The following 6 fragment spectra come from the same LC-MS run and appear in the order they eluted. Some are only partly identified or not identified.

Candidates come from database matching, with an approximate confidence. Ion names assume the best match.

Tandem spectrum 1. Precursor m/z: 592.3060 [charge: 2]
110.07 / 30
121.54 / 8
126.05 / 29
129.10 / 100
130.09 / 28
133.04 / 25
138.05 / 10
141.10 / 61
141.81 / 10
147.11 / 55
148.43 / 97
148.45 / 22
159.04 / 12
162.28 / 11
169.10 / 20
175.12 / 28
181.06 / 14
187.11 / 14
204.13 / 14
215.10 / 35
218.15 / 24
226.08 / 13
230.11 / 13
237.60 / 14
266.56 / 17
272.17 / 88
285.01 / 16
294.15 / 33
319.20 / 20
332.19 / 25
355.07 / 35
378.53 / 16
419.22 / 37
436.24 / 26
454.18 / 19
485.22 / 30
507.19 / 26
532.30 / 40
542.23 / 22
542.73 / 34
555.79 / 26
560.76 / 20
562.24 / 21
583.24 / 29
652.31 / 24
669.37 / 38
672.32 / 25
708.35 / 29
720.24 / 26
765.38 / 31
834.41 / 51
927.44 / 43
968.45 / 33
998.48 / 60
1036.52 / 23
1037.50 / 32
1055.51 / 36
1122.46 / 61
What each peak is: y1-H2O = 129.10, y10 = 998.48, y1 = 147.11, b7-H2O = 834.41, y9 = 927.44, y6 = 532.30, y7 = 669.37, y5 = 419.22, b10 = 1037.50, b6 = 765.38, imm. H = 110.07, y1-NH3 = 130.09, y4 = 332.19, y2 = 218.15, b5 = 652.31
Ranked matches:
* K[Carbamidomethyl]AEEHISGGAK (40%)
* [Carbamidomethyl]-KAEEHISGGAK (30%)
Observed mass: 1182.597 Da

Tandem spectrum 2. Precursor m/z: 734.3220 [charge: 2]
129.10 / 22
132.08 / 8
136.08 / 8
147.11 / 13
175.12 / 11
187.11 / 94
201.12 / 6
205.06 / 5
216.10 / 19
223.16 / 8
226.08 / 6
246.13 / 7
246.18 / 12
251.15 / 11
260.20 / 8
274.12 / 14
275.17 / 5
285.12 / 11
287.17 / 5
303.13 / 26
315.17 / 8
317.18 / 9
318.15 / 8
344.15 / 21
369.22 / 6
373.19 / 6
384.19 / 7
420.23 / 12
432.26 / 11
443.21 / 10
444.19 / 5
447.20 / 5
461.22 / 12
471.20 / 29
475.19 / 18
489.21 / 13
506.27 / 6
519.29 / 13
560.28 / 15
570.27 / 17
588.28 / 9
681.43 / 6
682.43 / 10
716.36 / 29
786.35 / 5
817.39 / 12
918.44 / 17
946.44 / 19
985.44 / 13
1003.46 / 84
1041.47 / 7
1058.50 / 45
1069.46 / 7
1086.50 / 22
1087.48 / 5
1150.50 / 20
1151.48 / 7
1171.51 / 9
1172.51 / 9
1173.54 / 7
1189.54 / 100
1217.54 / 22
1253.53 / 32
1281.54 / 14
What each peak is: y2 = 187.11, b9 = 1003.46, a11 = 1253.53, b10-CH4SO = 1086.50, b11-CH4SO = 1217.54, b10 = 1150.50, b8 = 946.44, a8 = 918.44, b11 = 1281.54, b7 = 817.39, imm. Y = 136.08, y3 = 318.15
Ranked matches:
* RPQYGNTEGM[Oxidation]MPA (99%)
Formula: C60H94N18O21S2; Precursor error: +0.8 ppm; Share of listed intensity explained: 34%; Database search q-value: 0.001; Observed mass: 1466.629 Da; Order not shown by the fragments: R1-T7, P12-A13

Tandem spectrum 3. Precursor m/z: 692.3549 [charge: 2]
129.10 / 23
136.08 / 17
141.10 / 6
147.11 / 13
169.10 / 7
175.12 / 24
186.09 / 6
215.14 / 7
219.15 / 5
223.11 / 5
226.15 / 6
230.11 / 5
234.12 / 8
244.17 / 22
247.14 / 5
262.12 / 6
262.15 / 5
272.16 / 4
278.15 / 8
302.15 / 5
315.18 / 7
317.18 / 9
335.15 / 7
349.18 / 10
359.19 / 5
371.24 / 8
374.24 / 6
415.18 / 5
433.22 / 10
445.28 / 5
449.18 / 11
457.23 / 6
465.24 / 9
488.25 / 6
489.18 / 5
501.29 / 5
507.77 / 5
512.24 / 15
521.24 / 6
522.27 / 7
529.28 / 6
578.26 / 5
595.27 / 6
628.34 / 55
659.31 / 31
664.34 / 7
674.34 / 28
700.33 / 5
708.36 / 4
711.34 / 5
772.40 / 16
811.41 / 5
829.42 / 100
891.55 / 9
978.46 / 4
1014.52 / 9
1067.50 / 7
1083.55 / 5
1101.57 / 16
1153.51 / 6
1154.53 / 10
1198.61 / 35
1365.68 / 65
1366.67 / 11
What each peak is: y7 = 829.42, y10 = 1198.61, y5 = 659.31, y1 = 175.12, imm. Y = 136.08, y9 = 1101.57, y6 = 772.40, y4 = 512.24, y3 = 349.18, b2 = 186.09, y9-H2O = 1083.55, y2 = 262.15, y7-H2O = 811.41, y8(2+) = 507.77
Ranked matches:
* QGPSK[Carbamidomethyl]GLFYSSR (75%)
Observed mass: 1382.695 Da

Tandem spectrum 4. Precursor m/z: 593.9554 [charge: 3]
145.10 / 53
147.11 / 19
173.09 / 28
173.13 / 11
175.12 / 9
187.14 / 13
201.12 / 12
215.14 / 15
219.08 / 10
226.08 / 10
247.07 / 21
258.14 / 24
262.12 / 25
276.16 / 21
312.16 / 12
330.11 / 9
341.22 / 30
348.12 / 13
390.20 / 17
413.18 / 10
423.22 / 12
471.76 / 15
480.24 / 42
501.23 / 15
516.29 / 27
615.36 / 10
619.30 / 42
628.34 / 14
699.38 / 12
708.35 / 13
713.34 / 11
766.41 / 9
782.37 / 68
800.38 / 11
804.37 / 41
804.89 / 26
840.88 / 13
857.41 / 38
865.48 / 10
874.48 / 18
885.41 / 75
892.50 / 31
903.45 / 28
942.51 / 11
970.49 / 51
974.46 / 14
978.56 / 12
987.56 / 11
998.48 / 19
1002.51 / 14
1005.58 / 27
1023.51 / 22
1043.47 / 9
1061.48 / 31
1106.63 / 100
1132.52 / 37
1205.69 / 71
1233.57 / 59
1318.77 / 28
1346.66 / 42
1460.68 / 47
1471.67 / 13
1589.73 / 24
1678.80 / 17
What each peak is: none
Ranked matches: unknown
Observed mass: 1778.844 Da

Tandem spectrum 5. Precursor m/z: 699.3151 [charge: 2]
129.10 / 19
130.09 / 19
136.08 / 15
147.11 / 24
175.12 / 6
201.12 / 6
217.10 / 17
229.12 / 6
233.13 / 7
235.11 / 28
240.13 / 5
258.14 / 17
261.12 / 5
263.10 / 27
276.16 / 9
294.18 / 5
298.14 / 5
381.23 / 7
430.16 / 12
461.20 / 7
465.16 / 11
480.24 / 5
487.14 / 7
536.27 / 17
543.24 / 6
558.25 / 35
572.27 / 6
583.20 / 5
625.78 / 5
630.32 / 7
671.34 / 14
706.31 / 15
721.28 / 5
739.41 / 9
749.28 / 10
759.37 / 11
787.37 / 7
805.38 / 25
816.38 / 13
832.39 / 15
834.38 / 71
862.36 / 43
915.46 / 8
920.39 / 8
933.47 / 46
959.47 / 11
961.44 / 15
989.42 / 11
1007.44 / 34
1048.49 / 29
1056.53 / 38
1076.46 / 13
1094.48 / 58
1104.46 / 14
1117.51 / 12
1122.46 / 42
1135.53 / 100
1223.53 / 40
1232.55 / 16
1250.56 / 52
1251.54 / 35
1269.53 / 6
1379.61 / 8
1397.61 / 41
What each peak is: y9 = 1135.53, y10 = 1250.56, y7 = 933.47, y4 = 558.25, y8 = 1048.49, a2 = 235.11, b2 = 263.10, y1 = 147.11, y1-H2O = 129.10, y1-NH3 = 130.09, y10-H2O = 1232.55, imm. Y = 136.08, y5 = 671.34, y6-H2O = 816.38, y9-H2O = 1117.51, b4 = 465.16, y7-H2O = 915.46, y3 = 461.20, internal PY-CO = 233.13, y10(2+) = 625.78, internal PY = 261.12, y2 = 298.14
Ranked matches:
* FDSDVYLPYEK and a sodium ion in place of a proton (+21.982 Da), position not fixed by the fragments (90%)
Observed mass: 1396.616 Da

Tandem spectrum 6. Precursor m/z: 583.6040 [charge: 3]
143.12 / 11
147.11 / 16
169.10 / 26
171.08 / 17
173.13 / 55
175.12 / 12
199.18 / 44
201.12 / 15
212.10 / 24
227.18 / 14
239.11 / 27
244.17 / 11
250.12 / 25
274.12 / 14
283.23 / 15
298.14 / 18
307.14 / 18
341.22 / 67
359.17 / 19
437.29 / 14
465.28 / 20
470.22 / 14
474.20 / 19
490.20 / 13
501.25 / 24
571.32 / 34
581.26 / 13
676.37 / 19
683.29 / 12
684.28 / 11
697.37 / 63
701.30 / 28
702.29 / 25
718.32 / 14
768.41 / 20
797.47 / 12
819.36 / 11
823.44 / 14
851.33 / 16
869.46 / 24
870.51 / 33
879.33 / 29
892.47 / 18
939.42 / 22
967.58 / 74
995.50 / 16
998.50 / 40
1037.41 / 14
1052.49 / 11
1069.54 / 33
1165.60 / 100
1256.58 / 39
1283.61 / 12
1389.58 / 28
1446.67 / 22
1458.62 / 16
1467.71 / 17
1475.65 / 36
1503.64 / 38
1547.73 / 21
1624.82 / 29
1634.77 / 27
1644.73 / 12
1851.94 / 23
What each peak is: b12 = 1503.64, y5 = 571.32, b7 = 879.33, b11 = 1389.58, y13 = 1634.77, y11 = 1446.67, y12 = 1547.73, y1 = 147.11, a7 = 851.33, y10 = 1283.61
Ranked matches:
* NSTYFVEWIPNNVK + a calcium ion in place of two protons (+37.947 Da) (site open) (40%)
Observed mass: 1747.790 Da

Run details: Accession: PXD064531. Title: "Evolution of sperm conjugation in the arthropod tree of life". The sample: organism: Cuerna striata; material: spermatostyles (pooled from several males); extract: SDS-PAGE gel slice, in-gel tryptic digest; fraction: gel slice 3. The protease used was trypsin. Acquired on Orbitrap Fusion Lumos.